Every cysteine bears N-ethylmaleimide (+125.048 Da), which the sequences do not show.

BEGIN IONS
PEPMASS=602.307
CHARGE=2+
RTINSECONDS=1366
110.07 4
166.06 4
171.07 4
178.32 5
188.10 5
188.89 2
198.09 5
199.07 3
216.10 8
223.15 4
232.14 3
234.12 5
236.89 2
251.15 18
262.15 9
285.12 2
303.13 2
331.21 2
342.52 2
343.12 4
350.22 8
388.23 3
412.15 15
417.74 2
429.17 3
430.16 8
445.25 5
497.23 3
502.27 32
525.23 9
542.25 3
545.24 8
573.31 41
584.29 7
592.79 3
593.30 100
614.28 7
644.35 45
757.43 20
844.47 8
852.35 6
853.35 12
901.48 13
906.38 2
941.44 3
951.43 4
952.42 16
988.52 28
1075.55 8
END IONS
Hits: {"QSSGSLAAGGGVGR": "secure, 99%"}
Modified residues: none
Backbone bonds with an ion: 12 of 13
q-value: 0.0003
Stretches of unproven order: G13-R14
Interpreted peaks: a2 188.10; b2-18 198.09; b2-17 199.07; b2 216.10; y2 232.14; b3-18 285.12; b3 303.13; y3 331.21; b4-17 343.12; y4 388.23; b5-18 429.17; b5-17 430.16; y5 445.25; y6 502.27; b6-18 542.25; y7 573.31; parent-18^2 593.30; b7-17 614.28; y8 644.35; y9 757.43; y10 844.47; y11 901.48; y12 988.52; y13 1075.55

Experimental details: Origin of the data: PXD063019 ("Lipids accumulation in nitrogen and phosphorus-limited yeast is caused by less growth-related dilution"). Organisms in this study: Yarrowia lipolytica and Rhodotorula toruloides. Conditions of this sample: strain: IFO0880; material: cells; method: label-free data-dependent acquisition, Orbitrap Fusion Lumos. Digestion protease: trypsin. The technique used to fragment the peptides was HCD.